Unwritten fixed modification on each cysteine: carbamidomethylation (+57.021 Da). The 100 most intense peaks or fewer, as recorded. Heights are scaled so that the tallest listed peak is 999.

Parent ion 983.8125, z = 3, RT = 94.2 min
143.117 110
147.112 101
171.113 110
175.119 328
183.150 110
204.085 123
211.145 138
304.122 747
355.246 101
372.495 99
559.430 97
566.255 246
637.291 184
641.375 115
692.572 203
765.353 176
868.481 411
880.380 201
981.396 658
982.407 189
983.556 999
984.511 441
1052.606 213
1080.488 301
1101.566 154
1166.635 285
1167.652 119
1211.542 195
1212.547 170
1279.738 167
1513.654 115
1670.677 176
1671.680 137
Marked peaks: 143.117 [internal LG-CO] | 171.113 [internal LG] | 175.119 [y(1)] | 566.255 [y(4)] | 637.291 [y(5)] | 765.353 [y(6)] | 868.481 [b(7)] | 880.380 [y(7)] | 1052.606 [b(9)] | 1080.488 [y(9)] | 1166.635 [b(10)] | 1211.542 [y(10)] | 1212.547 [y(10) isotope] | 1279.738 [b(11)] | 1670.677 [y(15)] | 1671.680 [y(15) isotope]
ID: LRELENLIANLGTGDEMVTDQAFEDR 90%
Theoretical neutral mass: 2948.4186 Da | Precursor mass error: -1.0 ppm | From protein: Laminin subunit gamma-1 (LAMC1, F1MD77) | Protein's organism: Bos taurus | Order not fixed by the main ion series: L1-L7, I8-A9, G12-E16, V18-T19, F23-D25

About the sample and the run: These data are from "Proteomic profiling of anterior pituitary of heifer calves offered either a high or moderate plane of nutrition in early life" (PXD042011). Derived from Bos taurus. Experimental condition: material: anterior pituitary; time: 21 weeks of age. Protease for the digest: trypsin. How were the spectra acquired? On Q Exactive HF, using HCD.